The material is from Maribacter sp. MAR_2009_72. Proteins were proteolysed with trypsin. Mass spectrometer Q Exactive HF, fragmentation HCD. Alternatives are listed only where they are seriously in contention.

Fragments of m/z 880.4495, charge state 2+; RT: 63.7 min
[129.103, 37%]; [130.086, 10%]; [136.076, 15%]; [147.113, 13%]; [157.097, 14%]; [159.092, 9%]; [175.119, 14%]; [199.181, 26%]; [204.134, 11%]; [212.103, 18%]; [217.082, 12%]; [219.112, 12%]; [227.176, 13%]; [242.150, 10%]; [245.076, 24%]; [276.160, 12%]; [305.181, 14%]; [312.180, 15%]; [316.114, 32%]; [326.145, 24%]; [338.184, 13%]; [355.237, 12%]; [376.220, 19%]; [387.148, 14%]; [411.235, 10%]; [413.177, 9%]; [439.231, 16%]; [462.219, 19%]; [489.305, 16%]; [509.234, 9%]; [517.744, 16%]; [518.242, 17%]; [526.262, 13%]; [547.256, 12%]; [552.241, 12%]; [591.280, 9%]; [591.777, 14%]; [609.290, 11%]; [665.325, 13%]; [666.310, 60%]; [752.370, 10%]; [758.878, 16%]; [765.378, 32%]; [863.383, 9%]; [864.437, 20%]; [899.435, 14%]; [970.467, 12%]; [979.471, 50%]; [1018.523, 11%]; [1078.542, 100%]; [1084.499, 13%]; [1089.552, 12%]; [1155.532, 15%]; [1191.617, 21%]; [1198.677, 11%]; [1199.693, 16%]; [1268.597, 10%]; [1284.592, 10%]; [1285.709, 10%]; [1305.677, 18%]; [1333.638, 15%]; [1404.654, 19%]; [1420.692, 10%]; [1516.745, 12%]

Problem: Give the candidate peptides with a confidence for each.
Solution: GVSPNNIVDVVGFGEEK
Confidence: 0.99

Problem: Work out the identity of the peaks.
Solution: 147.113 = y1, 276.160 = y2, 462.219 = y4, 609.290 = y5, 666.310 = y6, 765.378 = y7, 864.437 = y8, 979.471 = y9, 1078.542 = y10, 1191.617 = y11, 1305.677 = y12, 1516.745 = y14, 758.878 = y14^2, 157.097 = b2, 130.086 = y1-NH3, 591.280 = y5-H2O, 552.241 = b6-NH3, 665.325 = b7-NH3, 129.103 = a2, 212.103 = int(PN), 316.114 = int(GEE), 326.145 = int(PNN), 413.177 = int(SPNN), 439.231 = int(PNNI)